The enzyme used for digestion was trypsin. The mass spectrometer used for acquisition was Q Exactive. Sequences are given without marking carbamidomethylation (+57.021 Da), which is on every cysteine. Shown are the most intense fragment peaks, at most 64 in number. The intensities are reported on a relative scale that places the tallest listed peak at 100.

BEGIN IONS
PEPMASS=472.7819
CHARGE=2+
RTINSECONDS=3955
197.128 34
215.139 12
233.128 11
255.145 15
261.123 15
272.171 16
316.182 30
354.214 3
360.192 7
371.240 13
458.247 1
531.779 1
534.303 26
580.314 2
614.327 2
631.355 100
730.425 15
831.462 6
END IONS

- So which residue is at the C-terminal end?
  R (arginine).

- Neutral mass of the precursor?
  943.549 Da; that is (m/z − 1.00728) times 2.

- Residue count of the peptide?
  Its length is 8 residues.

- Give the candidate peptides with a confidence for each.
  LTVPYVPR [0.99]

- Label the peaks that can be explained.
  y2 = 272.171; y3 = 371.240; y4 = 534.303; y5 = 631.355; y5^2 = 316.182; y6 = 730.425; b2 = 215.139; y2-17 = 255.145; y3-17 = 354.214; y5-17 = 614.327; b2-18 = 197.128; PY-28 internal = 233.128; PY internal = 261.123; VPY internal = 360.192